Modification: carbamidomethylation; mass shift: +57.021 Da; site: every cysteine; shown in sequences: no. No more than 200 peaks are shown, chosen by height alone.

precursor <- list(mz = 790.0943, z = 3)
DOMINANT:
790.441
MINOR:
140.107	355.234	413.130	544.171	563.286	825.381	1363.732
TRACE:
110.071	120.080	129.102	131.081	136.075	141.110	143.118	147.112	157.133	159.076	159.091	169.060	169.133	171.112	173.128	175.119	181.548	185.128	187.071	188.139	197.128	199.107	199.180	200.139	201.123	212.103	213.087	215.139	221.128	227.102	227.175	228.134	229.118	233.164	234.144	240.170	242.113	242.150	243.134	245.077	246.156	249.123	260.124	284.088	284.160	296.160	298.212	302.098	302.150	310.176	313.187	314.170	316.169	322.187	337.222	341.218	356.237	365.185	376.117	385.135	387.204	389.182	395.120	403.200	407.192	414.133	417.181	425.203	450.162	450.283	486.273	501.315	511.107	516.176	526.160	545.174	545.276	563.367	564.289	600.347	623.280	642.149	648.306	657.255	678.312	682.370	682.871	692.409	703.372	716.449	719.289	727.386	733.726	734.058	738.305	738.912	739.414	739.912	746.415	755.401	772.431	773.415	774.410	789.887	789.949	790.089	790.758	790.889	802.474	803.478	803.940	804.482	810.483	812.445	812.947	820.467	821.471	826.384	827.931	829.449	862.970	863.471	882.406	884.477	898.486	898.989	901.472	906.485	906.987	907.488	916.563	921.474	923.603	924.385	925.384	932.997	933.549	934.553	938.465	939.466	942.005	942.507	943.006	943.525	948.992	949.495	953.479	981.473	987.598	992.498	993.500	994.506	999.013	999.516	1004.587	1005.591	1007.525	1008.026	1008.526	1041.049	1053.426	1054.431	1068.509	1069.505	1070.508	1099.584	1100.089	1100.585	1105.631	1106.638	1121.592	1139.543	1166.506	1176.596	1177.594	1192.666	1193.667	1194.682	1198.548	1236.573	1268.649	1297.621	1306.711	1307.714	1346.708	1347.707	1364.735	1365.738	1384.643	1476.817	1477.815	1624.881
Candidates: {"GLK[Formyl]M[Oxidation]AVTFIGNSTAIQELFKR": "90%"}
Modified residues: formylation on K3 and oxidation on M4 | Chemical formula: C106H174N28O31S | Theoretical neutral mass: 2367.2621 Da | Explained intensity: 19% | Protein: Tubulin beta chain (TUBB, P07437) | Residues: 360-380 | Protein's organism: Homo sapiens | Stretches of unproven order: G1-L2, K3-A5, F19-K20
Annotation:
y12	1363.732
y12+i	1364.735
y1	175.119
immonium F	120.080
y13	1476.817
y6	820.467
y8	1004.587
a2	143.118
y15²⁺+i	863.471
y10	1192.666
y15²⁺	862.970
y9	1105.631
y7	933.549
y11	1306.711
y13+i	1477.815
y14²⁺+i	812.947
y12²⁺	682.370
y14²⁺	812.445
y12+2i	1365.738
y13²⁺	738.912
b2	171.112
y12-NH3	1346.708
y12²⁺+i	682.871
y19²⁺+i	1100.089
y3	450.283
b5	545.276
b11	1176.596
y4	563.367
prec³⁺	790.089
y6+i	821.471
y5	692.409
y11+i	1307.714
y13²⁺+i	739.414
y8+i	1005.591
y9+i	1106.638
y10+i	1193.667
b11+i	1177.594
b3-NH3	310.176
y19²⁺	1099.584
AIQ internal	313.187
y7+i	934.553
b7-H2O	727.386
y12-NH3+i	1347.707
STA-H2O internal	242.113
y19²⁺+2i	1100.585
STA internal	260.124
y13²⁺+2i	739.912

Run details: Species listed for the study: Escherichia coli and Homo sapiens. Live, formaldehyde-fixed or fixed+permeabilized A549 cells labeled with 1 mM NHS ester for 30 min, Tris-quenched, formaldehyde reversed by boiling, SP3 cleanup, trypsin digest, C18 ZipTip; nanoLC C18 50 cm, Orbitrap Eclipse DDA stepped HCD. Sample details: strain: A549; material: cells; treatment: no fixation; dose: 1 mM labeling reagent; time: 30 min labeling; medium: Ham's F-12K with 10% FBS. Proteins were digested with trypsin. The mass spectrometer used was Orbitrap Eclipse, with HCD as the fragmentation method.